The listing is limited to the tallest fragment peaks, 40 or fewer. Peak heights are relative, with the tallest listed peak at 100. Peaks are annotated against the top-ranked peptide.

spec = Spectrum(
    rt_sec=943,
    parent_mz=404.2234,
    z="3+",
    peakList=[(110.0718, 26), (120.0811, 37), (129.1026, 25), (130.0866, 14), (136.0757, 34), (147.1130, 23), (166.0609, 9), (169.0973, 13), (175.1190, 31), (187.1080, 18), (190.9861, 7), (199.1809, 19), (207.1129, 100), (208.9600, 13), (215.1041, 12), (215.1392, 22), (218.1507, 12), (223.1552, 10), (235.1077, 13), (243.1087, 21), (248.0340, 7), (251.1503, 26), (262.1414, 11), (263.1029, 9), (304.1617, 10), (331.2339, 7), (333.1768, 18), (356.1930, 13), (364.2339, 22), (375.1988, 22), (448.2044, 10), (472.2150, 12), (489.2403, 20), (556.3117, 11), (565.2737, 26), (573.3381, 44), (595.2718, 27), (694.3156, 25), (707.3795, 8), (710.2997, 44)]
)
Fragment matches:
110.0718 H immonium
175.1190 y1
199.1809 a2
304.1617 y2
364.2339 b3
375.1988 y3
472.2150 y4-NH3
489.2403 y4
Assignment: IIHIGSTNAER [0.99]
Mods: none
Chemical formula: C51H87N17O17
Theoretical neutral mass: 1209.6466 Da
Bonds covered: 5 of 10
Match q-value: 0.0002
Measured neutral mass: 1209.648 Da
Order taken from the database: I1-H3, I4-T7

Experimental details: Enzymatic digestion was performed using trypsin. For these measurements the instrument was Q Exactive and fragmentation was done by HCD.